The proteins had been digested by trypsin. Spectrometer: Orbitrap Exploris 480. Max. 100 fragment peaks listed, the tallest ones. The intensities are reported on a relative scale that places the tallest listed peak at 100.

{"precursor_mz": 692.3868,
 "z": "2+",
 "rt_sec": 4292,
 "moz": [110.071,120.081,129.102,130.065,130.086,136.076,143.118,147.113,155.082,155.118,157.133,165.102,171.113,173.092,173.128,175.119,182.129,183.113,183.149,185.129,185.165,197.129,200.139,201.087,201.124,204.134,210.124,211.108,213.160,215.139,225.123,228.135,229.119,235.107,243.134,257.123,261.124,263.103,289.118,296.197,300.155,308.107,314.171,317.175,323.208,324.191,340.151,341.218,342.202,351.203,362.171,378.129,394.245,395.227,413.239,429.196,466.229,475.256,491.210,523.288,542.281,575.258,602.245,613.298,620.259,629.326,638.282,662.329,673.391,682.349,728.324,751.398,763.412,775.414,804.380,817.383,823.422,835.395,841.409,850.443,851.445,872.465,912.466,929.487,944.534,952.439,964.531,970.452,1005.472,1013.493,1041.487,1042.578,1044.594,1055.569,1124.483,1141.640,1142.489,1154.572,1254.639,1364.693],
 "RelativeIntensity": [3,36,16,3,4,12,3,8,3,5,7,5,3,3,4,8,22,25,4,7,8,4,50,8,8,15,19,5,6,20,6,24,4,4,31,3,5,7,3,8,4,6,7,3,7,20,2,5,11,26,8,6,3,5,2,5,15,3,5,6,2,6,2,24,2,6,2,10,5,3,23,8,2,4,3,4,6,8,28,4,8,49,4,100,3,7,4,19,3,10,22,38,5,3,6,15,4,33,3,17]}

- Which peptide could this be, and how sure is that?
  ELVLGPINEMLR (confidence 99%)

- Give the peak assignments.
  175.119 = y1 | 215.139 = a2 | 225.123 = b2-H2O | 243.134 = b2 | 324.191 = b3-H2O | 342.202 = b3 | 662.329 = y5 | 775.414 = y6 | 872.465 = y7 | 912.466 = y8-NH3 | 929.487 = y8 | 1042.578 = y9 | 1141.640 = y10
Likely also present: QVIAELDFDFGK (2+, m/z 691.35): 147.113 = y1 | 204.134 = y2 | 228.135 = b2 | 341.218 = b3 | 351.203 = y3 | 466.229 = y4 | 613.298 = y5 | 728.324 = y6 | 841.409 = y7 | 970.452 = y8 | 1041.487 = y9 | 1154.572 = y10